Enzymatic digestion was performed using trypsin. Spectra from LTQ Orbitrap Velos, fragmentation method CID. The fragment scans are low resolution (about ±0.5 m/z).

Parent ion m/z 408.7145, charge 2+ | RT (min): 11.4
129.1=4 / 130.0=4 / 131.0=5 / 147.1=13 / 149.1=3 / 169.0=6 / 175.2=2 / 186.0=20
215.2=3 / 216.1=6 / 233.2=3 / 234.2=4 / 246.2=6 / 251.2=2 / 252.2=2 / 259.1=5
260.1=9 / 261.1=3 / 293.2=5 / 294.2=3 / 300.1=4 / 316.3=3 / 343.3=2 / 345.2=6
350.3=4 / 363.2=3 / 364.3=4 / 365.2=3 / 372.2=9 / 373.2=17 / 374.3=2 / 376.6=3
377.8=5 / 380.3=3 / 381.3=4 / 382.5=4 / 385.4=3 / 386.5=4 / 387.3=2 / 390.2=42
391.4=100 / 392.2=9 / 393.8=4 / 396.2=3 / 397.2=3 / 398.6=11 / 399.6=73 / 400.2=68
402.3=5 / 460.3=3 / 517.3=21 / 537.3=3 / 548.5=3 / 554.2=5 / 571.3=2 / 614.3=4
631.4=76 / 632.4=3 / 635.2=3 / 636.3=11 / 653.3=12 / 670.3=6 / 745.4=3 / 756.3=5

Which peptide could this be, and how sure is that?
ANNGDVVK 0.99

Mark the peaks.
147.1 [y1], 246.2 [y2], 345.2 [y3], 460.3 [y4], 517.3 [y5], 631.4 [y6], 745.4 [y7], 373.2 [y7(2+)], 186.0 [b2], 300.1 [b3], 571.3 [b6], 670.3 [b7], 614.3 [y6-NH3], 169.0 [b2-NH3], 554.2 [b6-NH3], 653.3 [b7-NH3], 399.6 [prec-H2O(2+)], 632.4 [y6+i]